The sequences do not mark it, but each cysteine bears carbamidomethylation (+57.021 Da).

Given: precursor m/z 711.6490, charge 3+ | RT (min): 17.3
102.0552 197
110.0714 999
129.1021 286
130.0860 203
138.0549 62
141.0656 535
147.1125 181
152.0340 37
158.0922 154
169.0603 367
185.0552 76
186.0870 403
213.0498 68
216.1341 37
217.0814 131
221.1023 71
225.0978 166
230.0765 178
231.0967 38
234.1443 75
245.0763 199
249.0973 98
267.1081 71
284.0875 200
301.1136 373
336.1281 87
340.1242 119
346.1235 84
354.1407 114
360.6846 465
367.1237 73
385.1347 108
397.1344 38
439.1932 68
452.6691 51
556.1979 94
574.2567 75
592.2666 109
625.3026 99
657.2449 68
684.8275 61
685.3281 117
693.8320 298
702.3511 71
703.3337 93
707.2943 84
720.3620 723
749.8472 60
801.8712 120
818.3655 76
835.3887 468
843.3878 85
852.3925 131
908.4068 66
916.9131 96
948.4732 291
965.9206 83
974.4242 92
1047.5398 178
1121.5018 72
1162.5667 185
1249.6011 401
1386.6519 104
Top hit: ANDETSEHSDVIDSRENSK
Confidence: 99%
Theoretical neutral mass: 2131.9254 Da
Share of listed intensity explained: 85%
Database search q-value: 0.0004
Protein match: Secreted phosphoprotein 1 (SPP1, F7AYC1)
Residues: 249-267
Order taken from the database: A1-N2, S6-E7, S14-N17
Ion assignments:
y1: 147.1125
y2: 234.1443
y6: 720.3620
y6(2+): 360.6846
y7: 835.3887
y8: 948.4732
y9: 1047.5398
y10: 1162.5667
y11: 1249.6011
y11(2+): 625.3026
y12: 1386.6519
y12(2+): 693.8320
y14(2+): 801.8712
y15(2+): 852.3925
y16(2+): 916.9131
y17(2+): 974.4242
b2: 186.0870
b3: 301.1136
b13(2+): 707.2943
y1-18: 129.1021
y1-17: 130.0860
y2-18: 216.1341
y6-18: 702.3511
y6-17: 703.3337
y7-17: 818.3655
y12-18(2+): 684.8275
y13-17(2+): 749.8472
y15-18(2+): 843.3878
y16-17(2+): 908.4068
y17-17(2+): 965.9206
b2-17: 169.0603
b3-17: 284.0875
a2: 158.0922
internal SE: 217.0814
internal HS: 225.0978
internal ND: 230.0765
internal ET: 231.0967
internal DE: 245.0763
internal EH-18: 249.0973
internal EH: 267.1081
internal SEH-18: 336.1281
internal HSD: 340.1242
internal DET: 346.1235
internal SEH: 354.1407
internal HSDV: 439.1932
imm E: 102.0552
imm H: 110.0714

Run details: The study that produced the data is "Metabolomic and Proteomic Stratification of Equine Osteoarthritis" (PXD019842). The sample under study is from Equus caballus. The sample: material: synovial fluid; extract: ProteoMiner depleted. The proteins underwent trypsin digestion. The mass spectrometer used for acquisition was Q Exactive.